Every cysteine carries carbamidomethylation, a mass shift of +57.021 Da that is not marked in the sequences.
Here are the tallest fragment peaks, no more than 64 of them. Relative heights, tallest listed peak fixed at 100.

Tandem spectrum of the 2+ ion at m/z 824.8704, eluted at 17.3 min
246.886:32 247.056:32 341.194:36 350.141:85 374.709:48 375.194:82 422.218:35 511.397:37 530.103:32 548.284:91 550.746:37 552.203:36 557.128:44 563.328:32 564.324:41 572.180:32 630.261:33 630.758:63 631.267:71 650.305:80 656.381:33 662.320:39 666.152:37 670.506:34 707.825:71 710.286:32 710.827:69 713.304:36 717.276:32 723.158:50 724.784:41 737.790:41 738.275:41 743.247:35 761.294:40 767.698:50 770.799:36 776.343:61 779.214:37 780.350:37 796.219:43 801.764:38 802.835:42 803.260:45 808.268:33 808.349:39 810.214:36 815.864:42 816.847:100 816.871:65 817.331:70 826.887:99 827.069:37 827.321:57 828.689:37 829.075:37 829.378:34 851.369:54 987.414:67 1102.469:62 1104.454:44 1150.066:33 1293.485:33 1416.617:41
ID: PHDVVNHLSCDEAR
Chance of being right: 0.35
Alternatives: none
Precursor neutral mass: 1647.726 Da
Assignments: b3 (350.141), y3 (375.194), b5 (548.284), y11 2+ (650.305), b6 (662.320), y12 2+ (707.825), y13 2+ (776.343), parent-H2O 2+ (815.864), y8 (987.414)

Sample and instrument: Sample conditions: organism: Macaca fascicularis; material: sperm. Cleavage enzyme: trypsin. Spectra from timsTOF Pro.